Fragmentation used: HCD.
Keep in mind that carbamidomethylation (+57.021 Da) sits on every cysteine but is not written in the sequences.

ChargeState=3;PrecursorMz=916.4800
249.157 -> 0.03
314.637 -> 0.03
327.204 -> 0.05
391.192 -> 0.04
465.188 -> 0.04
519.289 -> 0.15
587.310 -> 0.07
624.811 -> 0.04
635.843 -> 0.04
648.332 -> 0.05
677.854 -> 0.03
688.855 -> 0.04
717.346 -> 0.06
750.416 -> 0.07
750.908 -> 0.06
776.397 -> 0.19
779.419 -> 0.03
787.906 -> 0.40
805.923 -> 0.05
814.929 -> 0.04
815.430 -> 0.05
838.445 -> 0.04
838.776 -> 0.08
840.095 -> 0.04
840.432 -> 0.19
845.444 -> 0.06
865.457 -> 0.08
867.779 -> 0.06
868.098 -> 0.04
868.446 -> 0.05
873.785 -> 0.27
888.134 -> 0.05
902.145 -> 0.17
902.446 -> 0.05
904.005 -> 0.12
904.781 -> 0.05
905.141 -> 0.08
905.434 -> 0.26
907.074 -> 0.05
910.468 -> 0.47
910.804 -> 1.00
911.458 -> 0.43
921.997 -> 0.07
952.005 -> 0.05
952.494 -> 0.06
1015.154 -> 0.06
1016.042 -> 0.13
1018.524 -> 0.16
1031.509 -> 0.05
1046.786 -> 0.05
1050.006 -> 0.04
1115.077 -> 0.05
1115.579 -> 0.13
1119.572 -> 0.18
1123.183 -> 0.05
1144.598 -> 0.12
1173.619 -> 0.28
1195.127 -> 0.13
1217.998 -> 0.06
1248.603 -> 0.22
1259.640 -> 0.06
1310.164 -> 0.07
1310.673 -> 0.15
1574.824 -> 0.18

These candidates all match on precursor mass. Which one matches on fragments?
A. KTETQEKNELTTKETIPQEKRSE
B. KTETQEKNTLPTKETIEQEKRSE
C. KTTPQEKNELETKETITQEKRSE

B, which is KTETQEKNTLPTKETIEQEKRSE.

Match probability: 99%
Fragment annotation: internal-PTK 327.204 | y3 391.192 | y4 519.289 | b10^2 587.310 | y10^2 624.811 | b11^2 635.843 | y5 648.332 | b12-NH3^2 677.854 | y11^2 688.855 | b6 717.346 | b13^2 750.416 | y6 776.397 | y13^2 787.906 | b14-H2O^2 805.923 | b14^2 814.929 | b14^2 iso1 815.430 | y21^3 840.095 | b7 845.444 | b15^2 865.457 | y22^3 873.785 | y7 905.434 | parent-H2O^3 910.468 | parent-NH3^3 910.804 | b16^2 921.997 | y16^2 952.005 | y17^2 1016.042 | y8 1018.524 | b19^2 1115.077 | y9 1119.572 | y19^2 1144.598 | b10 1173.619 | y20^2 1195.127 | y10 1248.603 | y21^2 1259.640 | y22^2 1310.164 | y22^2 iso1 1310.673 | y13 1574.824